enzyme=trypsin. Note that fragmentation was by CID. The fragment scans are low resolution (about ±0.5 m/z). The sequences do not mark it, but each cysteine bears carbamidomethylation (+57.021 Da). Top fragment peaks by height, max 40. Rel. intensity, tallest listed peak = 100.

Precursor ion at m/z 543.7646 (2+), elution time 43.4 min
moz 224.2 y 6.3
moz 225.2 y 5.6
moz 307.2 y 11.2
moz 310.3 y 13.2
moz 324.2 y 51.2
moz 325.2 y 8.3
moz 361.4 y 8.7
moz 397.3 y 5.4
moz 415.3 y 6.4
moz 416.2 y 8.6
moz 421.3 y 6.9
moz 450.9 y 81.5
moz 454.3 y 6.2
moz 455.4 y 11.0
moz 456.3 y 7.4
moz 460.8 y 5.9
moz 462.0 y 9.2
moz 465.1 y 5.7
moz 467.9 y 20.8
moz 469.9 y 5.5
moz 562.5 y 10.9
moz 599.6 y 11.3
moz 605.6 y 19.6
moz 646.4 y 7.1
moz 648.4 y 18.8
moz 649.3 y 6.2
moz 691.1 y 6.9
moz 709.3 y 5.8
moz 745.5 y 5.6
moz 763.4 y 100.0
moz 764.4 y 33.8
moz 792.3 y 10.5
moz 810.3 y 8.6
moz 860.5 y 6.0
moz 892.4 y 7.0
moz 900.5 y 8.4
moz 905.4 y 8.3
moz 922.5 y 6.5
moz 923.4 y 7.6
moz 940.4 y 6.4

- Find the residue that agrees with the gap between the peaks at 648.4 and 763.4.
  A difference of 115.0 is observed; it matches aspartate (D), residue mass 115.0.

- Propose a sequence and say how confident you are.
  WHDASETIK
Confidence in the match: very strong

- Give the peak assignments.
  307.2 [b2-NH3] | 324.2 [b2] | 361.4 [y3] | 421.3 [b3-H2O] | 450.9 [y8^2] | 648.4 [y6] | 649.3 [y6+i] | 709.3 [b6-NH3] | 745.5 [y7-H2O] | 763.4 [y7] | 764.4 [y7+i] | 900.5 [y8] | 922.5 [b8-H2O] | 940.4 [b8]

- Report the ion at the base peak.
  The signal at m/z 763.4 corresponds to y7, namely the last 7 residues (DASETIK), charge 1+.

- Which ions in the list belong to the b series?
  b2 and b8.